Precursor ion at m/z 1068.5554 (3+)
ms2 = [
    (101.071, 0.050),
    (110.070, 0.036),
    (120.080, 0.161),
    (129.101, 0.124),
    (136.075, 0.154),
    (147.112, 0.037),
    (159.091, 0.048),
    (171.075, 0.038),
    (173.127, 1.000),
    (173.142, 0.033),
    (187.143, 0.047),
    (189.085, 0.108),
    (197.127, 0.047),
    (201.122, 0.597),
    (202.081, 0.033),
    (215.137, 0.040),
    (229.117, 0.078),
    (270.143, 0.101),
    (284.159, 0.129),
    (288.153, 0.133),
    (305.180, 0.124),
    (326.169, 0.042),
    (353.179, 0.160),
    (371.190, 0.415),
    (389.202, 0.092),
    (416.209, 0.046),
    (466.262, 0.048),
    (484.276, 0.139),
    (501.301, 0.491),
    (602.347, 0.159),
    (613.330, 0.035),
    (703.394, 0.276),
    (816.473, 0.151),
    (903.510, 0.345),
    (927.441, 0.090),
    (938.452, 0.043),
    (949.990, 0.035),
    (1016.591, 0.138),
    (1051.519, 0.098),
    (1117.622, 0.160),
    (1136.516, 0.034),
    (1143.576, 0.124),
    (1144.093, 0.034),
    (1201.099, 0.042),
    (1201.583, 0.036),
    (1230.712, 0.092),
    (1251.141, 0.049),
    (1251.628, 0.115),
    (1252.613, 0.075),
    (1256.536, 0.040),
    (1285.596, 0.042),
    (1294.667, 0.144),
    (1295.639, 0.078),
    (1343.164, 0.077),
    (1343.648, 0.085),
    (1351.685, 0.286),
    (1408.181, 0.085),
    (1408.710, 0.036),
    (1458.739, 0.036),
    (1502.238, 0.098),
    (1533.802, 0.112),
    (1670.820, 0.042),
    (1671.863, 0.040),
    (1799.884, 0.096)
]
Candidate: TVSTINSTDALAMVEHSSELTLSITTPVGTK, high
PTMs: none
Molecular formula: C136H231N35O51S
Mass error: +5.1 ppm
Explained intensity: 69%
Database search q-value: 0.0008
Species: Vibrio cholerae
Fragment matches: 110.070 is Imm-H | 129.101 is y1-H2O | 147.112 is y1 | 171.075 is internal ST-H2O | 173.127 is a2 | 187.143 is internal TI-CO | 189.085 is internal ST | 197.127 is internal PV | 201.122 is b2 | 202.081 is internal NS | 215.137 is internal TI | 229.117 is internal VE | 270.143 is b3-H2O | 288.153 is b3 | 305.180 is y3 | 371.190 is b4-H2O | 389.202 is b4 | 416.209 is internal STIN | 484.276 is b5-H2O | 501.301 is y5 | 602.347 is y6 | 703.394 is y7 | 816.473 is y8 | 903.510 is y9 | 949.990 is y18^2 | 1016.591 is y10 | 1230.712 is y12 | 1343.164 is b26-H2O^2 | 1343.648 is b26-NH3^2 | 1351.685 is y26^2 | 1458.739 is y28^2 | 1502.238 is y29^2

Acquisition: Species of origin: Vibrio cholerae O1 biovar El Tor str. N16961. Protease used: trypsin. Recorded with HCD fragmentation (instrument: Q Exactive Plus).